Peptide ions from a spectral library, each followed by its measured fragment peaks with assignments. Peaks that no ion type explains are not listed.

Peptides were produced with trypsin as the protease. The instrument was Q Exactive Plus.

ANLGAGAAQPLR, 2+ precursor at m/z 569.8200
{86.097, 643} L/I immonium
{129.065, 66} int(GA)
{169.061, 59} b2-NH3
{175.119, 340} y1
{186.087, 793} b2
{288.203, 83} y2
{299.170, 88} b3
{339.166, 81} b4-NH3
{385.255, 208} y3
{467.226, 69} b6-NH3
{513.312, 58} y4
{584.353, 210} y5
{655.390, 85} y6
{712.410, 725} y7
{783.446, 257} y8
{840.470, 1000} y9
{953.547, 279} y10
Probability correct: 99%

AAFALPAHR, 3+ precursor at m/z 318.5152
{70.066, 73} P immonium
{86.097, 1000} L/I immonium
{110.071, 36} H immonium
{115.087, 190} a2
{120.081, 388} F immonium
{143.081, 58} b2
{157.133, 416} int(AL-CO)
{175.119, 72} y1
{185.128, 151} int(AL)
{191.117, 134} int(AF-CO)
{219.112, 150} int(AF)
{240.638, 86} y4^2
{290.149, 50} b3
{312.177, 43} y2
{383.214, 44} y3
{463.236, 15} y4-NH3
{480.267, 335} y4
{593.349, 51} y5
{664.384, 51} y6
Probability correct: 99%

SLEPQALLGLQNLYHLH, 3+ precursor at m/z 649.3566
{136.076, 62} Y immonium
{156.076, 86} y1
{157.134, 52} int(AL-CO)
{173.128, 1000} a2
{185.128, 49} int(AL)
{201.123, 412} b2
{226.118, 331} int(PQ)
{251.150, 77} y2-H2O
{269.162, 61} y2
{297.156, 239} int(PQA)
{406.217, 54} y3
{410.238, 181} int(PQAL)
{569.282, 77} y4
{580.344, 63} int(PQALLG)
{796.410, 88} y6
{1094.572, 244} y9
{1207.651, 99} y10
Probability correct: 99%

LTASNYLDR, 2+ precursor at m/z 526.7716
{86.097, 1000} L/I immonium
{87.056, 69} N immonium
{136.076, 302} Y immonium
{175.118, 372} y1
{187.144, 281} a2
{197.128, 264} b2-H2O
{215.139, 152} b2
{268.166, 52} b3-H2O
{290.145, 53} y2
{403.227, 75} y3
{566.292, 117} y4
{680.333, 68} y5
{767.368, 331} y6
{838.400, 591} y7
{939.454, 278} y8
Probability correct: 99%

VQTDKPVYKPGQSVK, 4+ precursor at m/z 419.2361
{129.102, 1000} y1-H2O
{130.086, 122} y1-NH3
{136.075, 121} Y immonium
{147.112, 146} y1
{169.133, 164} int(PV-CO)
{197.128, 103} int(PV)
{211.107, 69} b2-NH3
{228.134, 77} b2
{244.128, 65} int(DK)
{283.139, 102} int(PGQ)
{292.165, 130} int(YK)
{308.176, 125} y6^2
{325.223, 15} int(KPV)
{327.166, 23} int(TDK-H2O)
{333.213, 46} y3
{345.174, 15} int(TDK)
{360.191, 69} int(PVY)
{370.172, 49} int(PGQS)
{443.264, 17} y4-H2O
{469.240, 24} int(PGQSV)
{488.288, 72} int(KPVY)
{518.294, 92} y5
{551.817, 70} y10^2
{597.335, 63} y6-H2O
{598.326, 16} y6-NH3
{615.345, 868} y6
{652.328, 61} b6-NH3
{743.436, 95} y7
{906.499, 121} y8
{1005.585, 14} y9
{1102.626, 46} y10
Probability correct: 99%